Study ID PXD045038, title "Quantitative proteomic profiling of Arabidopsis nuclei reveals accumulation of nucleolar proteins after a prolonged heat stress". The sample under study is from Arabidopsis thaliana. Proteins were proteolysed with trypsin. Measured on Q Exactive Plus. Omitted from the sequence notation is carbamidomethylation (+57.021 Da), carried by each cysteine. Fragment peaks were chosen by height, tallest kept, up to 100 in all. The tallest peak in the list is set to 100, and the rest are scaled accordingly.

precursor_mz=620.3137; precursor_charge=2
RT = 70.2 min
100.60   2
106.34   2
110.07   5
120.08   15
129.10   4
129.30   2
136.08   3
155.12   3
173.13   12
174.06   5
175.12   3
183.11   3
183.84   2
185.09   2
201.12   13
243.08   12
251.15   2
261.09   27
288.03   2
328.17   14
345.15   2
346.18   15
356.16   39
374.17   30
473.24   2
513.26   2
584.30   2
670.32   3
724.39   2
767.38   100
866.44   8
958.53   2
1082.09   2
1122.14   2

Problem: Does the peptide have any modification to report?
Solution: The answer is yes: acetylation on the N-terminus.

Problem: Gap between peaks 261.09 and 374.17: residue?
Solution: Difference 113.08, in line with leucine or isoleucine (L/I) (residue mass 113.08).

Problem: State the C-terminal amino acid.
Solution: Residue: arginine (R).

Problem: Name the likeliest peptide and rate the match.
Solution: (+42.01)-MSLVPSFFGGR (99%)

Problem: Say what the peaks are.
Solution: y1 +R 175.12, y6 670.32, y7 +P 767.38, y8 +V 866.44, b1 +(+42.01)-M 174.06, b2 +S 261.09, b3 +L 374.17, b4 +V 473.24, b2-H2O 243.08, b3-H2O 356.16, a3 346.18, int SL-CO 173.13, int SL-H2O 183.11, int PS 185.09, int SL 201.12, immonium F 120.08